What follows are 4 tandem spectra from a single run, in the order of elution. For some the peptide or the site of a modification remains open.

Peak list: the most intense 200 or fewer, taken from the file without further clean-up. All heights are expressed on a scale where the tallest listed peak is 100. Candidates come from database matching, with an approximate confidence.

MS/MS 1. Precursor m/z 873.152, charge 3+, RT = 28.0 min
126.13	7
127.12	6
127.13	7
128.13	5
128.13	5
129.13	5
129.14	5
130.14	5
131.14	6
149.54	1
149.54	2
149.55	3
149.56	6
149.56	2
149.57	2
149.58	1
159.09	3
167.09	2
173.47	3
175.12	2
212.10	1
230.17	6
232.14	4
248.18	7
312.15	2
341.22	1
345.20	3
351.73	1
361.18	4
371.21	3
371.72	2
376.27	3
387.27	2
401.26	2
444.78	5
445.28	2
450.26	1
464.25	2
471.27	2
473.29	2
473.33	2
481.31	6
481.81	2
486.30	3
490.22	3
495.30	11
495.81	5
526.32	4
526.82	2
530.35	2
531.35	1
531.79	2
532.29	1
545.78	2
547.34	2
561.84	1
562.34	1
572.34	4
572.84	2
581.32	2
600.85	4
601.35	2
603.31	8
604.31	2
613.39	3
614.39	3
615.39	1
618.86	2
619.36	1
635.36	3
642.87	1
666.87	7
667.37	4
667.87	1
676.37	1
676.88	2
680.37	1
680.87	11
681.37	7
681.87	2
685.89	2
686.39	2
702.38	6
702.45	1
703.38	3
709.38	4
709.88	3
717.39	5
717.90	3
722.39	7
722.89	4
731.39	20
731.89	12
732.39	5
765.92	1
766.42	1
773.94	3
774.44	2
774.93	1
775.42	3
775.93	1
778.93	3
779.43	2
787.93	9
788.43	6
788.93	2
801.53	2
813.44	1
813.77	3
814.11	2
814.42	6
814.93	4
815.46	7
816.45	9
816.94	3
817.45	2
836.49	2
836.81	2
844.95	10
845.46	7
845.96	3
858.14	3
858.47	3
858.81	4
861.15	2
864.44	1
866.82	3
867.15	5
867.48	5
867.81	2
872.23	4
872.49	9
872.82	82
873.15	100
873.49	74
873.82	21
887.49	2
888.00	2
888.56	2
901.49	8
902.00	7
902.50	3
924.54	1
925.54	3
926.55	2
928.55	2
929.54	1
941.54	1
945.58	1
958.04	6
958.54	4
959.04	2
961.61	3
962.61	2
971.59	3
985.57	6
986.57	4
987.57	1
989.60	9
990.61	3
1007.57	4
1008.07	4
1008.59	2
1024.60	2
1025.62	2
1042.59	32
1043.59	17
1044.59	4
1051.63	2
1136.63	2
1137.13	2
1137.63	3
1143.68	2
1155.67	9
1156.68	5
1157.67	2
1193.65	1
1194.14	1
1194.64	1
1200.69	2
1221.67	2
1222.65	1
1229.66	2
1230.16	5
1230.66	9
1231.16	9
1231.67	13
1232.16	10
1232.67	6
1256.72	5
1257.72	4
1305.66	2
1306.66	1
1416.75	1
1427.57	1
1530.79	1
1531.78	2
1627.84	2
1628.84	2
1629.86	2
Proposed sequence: (tmt)-DK(tmt)VSTPGGC(cam)TIGGLLVLEEGR at M+1
Match confidence: 99%
Peaks accounted for: reporter 126.13; reporter 127.12; reporter 127.13; reporter 128.13; reporter 128.13; reporter 129.13; reporter 129.14; reporter 130.14; reporter 131.14; y1 175.12; internal PGG 212.10; intact tag 230.17; y2 232.14; internal IGGL 341.22; b1 345.20; b2(2+) 351.73; y3 361.18; b3(2+) 401.26; b4(2+) 444.78; b4(2+) iso1 445.28; b5-H2O(2+) 486.30; y4 490.22; b5(2+) 495.30; b5(2+) iso1 495.81; b7(2+) 572.34; b7(2+) iso1 572.84; b8(2+) 600.85; b8(2+) iso1 601.35; y5 603.31; y5 iso1 604.31; b9(2+) 680.87; b9(2+) iso1 681.37; b9(2+) iso2 681.87; y6 702.38; b2 702.45; y6 iso1 703.38; b10-H2O(2+) 722.39; b10-H2O(2+) iso1 722.89; b10(2+) 731.39; b10(2+) iso1 731.89; b10(2+) iso2 732.39; b11-H2O(2+) 778.93; b11-H2O(2+) iso1 779.43; b11(2+) 787.93; b11(2+) iso1 788.43; b11(2+) iso2 788.93; b3 801.53; y16(2+) 814.42; y16(2+) iso1 814.93; y7 815.46; b12(2+) 816.45; b12(2+) iso1 816.94; b12(2+) iso2 817.45; b13(2+) 844.95; b13(2+) iso1 845.46; b13(2+) iso2 845.96; parent-H2O(3+) 866.82; parent-H2O(3+) iso1 867.15; parent-H2O(3+) iso2 867.48; parent-H2O(3+) iso3 867.81; parent(3+) 872.82; parent(3+) iso1 873.15; parent(3+) iso2 873.49; parent(3+) iso3 873.82; b14(2+) 901.49; b14(2+) iso1 902.00; b14(2+) iso2 902.50; y8 928.55; y8 iso1 929.54; b15(2+) 958.04; b15(2+) iso1 958.54; b15(2+) iso2 959.04; a5 961.61; a5 iso1 962.61; b5-H2O 971.59; y9 985.57; y9 iso1 986.57; y9 iso2 987.57; b5 989.60; b5 iso1 990.61; b16(2+) 1007.57; b16(2+) iso1 1008.07; y10 1042.59; y10 iso1 1043.59; y10 iso2 1044.59; y20(2+) 1136.63; y20(2+) iso1 1137.13; y20(2+) iso2 1137.63; b7 1143.68; y11 1155.67; y11 iso1 1156.68; b8 1200.69; b20(2+) 1221.67; y12 1256.72; y12 iso1 1257.72; y13 1416.75; y15 1530.79; y15 iso1 1531.78; y16 1627.84; y16 iso1 1628.84

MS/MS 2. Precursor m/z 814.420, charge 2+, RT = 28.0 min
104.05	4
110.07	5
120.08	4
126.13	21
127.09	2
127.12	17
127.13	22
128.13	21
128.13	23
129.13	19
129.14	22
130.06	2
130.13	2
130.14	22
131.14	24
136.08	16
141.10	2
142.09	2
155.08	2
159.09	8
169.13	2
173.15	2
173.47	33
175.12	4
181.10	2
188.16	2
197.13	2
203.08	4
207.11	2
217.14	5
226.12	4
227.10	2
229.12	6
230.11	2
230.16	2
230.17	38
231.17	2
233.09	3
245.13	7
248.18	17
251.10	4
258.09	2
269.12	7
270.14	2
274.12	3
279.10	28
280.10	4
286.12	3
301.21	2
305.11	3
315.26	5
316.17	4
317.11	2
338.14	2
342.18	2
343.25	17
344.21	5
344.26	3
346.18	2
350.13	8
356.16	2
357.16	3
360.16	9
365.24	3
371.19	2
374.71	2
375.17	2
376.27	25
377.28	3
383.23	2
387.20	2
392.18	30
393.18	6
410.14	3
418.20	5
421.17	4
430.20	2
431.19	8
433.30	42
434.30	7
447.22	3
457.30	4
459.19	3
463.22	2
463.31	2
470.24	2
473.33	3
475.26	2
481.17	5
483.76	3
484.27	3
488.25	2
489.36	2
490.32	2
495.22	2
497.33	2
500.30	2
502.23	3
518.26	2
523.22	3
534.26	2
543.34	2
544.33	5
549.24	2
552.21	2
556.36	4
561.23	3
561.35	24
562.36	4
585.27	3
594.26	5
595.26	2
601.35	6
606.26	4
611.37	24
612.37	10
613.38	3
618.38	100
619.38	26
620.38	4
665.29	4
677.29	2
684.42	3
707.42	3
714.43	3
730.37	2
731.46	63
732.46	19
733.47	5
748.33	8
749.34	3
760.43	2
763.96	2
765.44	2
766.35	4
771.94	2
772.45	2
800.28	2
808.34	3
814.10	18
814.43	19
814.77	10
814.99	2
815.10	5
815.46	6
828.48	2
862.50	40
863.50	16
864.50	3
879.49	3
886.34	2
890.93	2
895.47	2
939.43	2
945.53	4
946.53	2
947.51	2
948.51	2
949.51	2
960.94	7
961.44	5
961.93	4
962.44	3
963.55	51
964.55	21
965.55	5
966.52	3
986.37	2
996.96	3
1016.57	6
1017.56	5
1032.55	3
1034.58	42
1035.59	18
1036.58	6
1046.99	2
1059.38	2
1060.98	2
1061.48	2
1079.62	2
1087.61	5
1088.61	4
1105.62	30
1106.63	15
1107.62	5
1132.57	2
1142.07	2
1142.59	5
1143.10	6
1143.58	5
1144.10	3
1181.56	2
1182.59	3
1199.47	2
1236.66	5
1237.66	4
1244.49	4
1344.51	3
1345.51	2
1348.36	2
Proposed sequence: YDLMAATMLGQGK(tmt)
Match confidence: 99%
Peaks accounted for: imm(M) 104.05; reporter 126.13; reporter 127.12; reporter 127.13; reporter 128.13; reporter 128.13; reporter 129.13; reporter 129.14; reporter 130.13; reporter 130.14; reporter 131.14; imm(Y) 136.08; internal MA 203.08; internal LM-CO 217.14; internal DL 229.12; intact tag 230.17; intact tag iso1 231.17; internal TM 233.09; internal LM 245.13; a2 251.10; internal MAA 274.12; b2 279.10; b2 iso1 280.10; internal LMA 316.17; internal TML 346.18; internal DLM 360.16; internal MAAT 375.17; y1 376.27; y1 iso1 377.28; internal LMAA 387.20; b3 392.18; b3 iso1 393.18; internal DLMA 431.19; y2 433.30; y2 iso1 434.30; a4 495.22; b4 523.22; y3-H2O 543.34; y3-NH3 544.33; y3 561.35; y3 iso1 562.36; b5 594.26; b5 iso1 595.26; y4-NH3 601.35; y4 618.38; y4 iso1 619.38; y4 iso2 620.38; b6 665.29; y5-NH3 714.43; y5 731.46; y5 iso1 732.46; y5 iso2 733.47; b7-H2O 748.33; b7-H2O iso1 749.34; b7 766.35; y6 862.50; y6 iso1 863.50; y6 iso2 864.50; y7-H2O 945.53; y7-H2O iso1 946.53; y7 963.55; y7 iso1 964.55; y7 iso2 965.55; y8-H2O 1016.57; y8 1034.58; y8 iso1 1035.59; y8 iso2 1036.58; y9-H2O 1087.61; y9-H2O iso1 1088.61; y9 1105.62; y9 iso1 1106.63; y9 iso2 1107.62; y10 1236.66; y10 iso1 1237.66

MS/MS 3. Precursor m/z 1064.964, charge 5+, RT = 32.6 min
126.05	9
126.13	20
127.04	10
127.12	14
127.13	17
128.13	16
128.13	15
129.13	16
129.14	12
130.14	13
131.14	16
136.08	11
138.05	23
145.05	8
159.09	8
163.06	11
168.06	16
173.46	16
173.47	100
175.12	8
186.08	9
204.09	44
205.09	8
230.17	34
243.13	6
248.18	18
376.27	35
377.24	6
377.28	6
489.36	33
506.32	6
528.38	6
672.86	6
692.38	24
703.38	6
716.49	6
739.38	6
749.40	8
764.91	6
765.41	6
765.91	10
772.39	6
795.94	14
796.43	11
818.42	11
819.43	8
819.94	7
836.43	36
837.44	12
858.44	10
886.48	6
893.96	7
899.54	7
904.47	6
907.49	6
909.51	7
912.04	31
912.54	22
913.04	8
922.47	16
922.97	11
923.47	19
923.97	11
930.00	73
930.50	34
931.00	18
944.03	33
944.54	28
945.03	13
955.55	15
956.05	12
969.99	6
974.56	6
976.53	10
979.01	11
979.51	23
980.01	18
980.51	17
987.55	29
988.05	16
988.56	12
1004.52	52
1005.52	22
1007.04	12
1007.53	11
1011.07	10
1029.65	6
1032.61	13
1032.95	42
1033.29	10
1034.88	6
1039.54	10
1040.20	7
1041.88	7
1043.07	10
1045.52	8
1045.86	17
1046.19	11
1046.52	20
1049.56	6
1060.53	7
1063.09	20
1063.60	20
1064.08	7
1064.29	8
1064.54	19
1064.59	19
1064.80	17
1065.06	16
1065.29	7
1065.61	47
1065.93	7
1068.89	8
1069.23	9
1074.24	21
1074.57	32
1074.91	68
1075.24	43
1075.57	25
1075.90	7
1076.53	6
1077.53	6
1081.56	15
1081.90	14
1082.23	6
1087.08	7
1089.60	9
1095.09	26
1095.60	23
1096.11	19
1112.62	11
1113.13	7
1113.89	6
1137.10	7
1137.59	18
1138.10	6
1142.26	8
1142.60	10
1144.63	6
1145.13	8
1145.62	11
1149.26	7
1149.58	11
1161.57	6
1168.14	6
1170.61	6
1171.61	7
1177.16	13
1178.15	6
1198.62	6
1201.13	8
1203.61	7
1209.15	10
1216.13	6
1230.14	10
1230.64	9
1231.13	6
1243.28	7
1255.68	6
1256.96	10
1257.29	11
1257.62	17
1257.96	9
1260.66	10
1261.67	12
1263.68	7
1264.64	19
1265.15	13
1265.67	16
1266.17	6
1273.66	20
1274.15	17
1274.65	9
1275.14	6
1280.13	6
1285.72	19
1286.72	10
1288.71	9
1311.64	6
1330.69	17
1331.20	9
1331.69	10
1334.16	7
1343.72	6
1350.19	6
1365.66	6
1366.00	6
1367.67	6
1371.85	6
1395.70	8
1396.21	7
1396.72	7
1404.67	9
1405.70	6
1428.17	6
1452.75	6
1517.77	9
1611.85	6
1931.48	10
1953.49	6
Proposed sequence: (tmt)-YLADGSPAPSSEPK(tmt)PGPYWSIMLEVSQSPM(ox)K(tmt)PVDEENILK(tmt) at M+1
Match confidence: 98%
Peaks accounted for: reporter 126.13; reporter 127.12; reporter 127.13; reporter 128.13; reporter 128.13; reporter 129.13; reporter 129.14; reporter 130.14; reporter 131.14; imm(Y) 136.08; imm(W) 159.09; intact tag 230.17; y1 376.27; y1 iso1 377.28; y2 489.36; b2 506.32; b4 692.38; y4 716.49; b5 749.40; b6-H2O 818.42; b6-H2O iso1 819.43; b6 836.43; b6 iso1 837.44; y12-CH4SO(2+) 912.04; y12-CH4SO(2+) iso1 912.54; b14(2+) 930.00; b14(2+) iso1 930.50; b14(2+) iso2 931.00; y12(2+) 944.03; y12(2+) iso1 944.54; y12(2+) iso2 945.03; y13-CH4SO(2+) 955.55; y13-CH4SO(2+) iso1 956.05; y6 974.56; a8 976.53; y13(2+) 987.55; y13(2+) iso1 988.05; y13(2+) iso2 988.56; b8 1004.52; b8 iso1 1005.52; b16(2+) 1007.04; b16(2+) iso1 1007.53; y14-NH3(2+) 1043.07; y15-CH4SO(2+) 1063.09; y7 1089.60; y15(2+) 1095.09; y15(2+) iso1 1095.60; y15(2+) iso2 1096.11; b18(2+) 1137.10; b18(2+) iso1 1137.59; b18(2+) iso2 1138.10; y16(2+) 1144.63; y16(2+) iso1 1145.13; b10-H2O 1170.61; b10-H2O iso1 1171.61; y17-CH4SO(2+) 1177.16; y17(2+) 1209.15; b19(2+) 1230.14; b19(2+) iso1 1230.64; b19(2+) iso2 1231.13; b20-H2O(2+) 1264.64; b20-H2O(2+) iso1 1265.15; b20(2+) 1273.66; y9 1285.72; y9 iso1 1286.72; b22(2+) 1395.70; b22(2+) iso1 1396.21; b22(2+) iso2 1396.72; b12 1404.67

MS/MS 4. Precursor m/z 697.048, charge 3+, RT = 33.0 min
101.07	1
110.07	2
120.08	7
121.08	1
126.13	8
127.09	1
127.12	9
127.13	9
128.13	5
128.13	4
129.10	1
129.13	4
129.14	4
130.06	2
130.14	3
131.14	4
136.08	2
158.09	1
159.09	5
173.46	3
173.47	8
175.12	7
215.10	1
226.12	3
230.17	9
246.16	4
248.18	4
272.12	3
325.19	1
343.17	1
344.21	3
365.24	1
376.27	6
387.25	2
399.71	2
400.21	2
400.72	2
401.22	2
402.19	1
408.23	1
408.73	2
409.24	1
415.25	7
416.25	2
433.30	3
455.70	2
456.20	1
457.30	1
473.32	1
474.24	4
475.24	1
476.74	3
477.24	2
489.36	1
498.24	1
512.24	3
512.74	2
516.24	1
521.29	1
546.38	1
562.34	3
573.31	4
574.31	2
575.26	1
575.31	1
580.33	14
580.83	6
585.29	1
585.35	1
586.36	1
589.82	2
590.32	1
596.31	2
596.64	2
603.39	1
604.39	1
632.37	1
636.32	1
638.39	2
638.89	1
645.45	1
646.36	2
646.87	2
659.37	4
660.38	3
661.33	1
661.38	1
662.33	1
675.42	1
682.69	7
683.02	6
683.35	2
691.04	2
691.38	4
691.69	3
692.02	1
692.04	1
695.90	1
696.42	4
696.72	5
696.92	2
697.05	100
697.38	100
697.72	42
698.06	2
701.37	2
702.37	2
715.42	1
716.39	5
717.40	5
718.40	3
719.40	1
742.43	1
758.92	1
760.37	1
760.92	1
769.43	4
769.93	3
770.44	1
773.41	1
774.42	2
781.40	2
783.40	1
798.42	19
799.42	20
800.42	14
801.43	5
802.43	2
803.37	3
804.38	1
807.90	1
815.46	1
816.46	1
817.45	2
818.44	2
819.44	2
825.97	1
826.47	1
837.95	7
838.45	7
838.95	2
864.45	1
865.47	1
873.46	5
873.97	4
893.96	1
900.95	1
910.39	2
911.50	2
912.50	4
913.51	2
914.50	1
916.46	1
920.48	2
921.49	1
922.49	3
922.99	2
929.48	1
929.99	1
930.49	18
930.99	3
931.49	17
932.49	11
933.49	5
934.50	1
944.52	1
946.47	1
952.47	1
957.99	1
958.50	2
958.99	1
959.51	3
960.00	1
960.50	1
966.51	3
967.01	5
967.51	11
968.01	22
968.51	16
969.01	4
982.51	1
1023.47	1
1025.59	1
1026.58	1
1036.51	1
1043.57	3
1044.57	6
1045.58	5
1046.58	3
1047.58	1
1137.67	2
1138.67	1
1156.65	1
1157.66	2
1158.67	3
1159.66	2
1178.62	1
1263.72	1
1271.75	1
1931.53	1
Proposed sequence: unassigned

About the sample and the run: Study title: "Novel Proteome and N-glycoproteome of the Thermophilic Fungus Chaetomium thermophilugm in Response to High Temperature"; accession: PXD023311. The sample derives from Thermochaetoides thermophila. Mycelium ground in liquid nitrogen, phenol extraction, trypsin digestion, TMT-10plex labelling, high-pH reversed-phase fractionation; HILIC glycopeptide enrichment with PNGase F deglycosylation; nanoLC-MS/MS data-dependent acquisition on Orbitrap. Recorded for this sample: strain: CGMCC 3.17990; material: mycelium; medium: CCM medium; time: 3 days growth; temperature: 30, 50 and 55 °C mixed in one TMT set; fraction: 7. Digestion enzyme: trypsin. Mass spectrometer: Q Exactive Plus. Fragmentation method: HCD.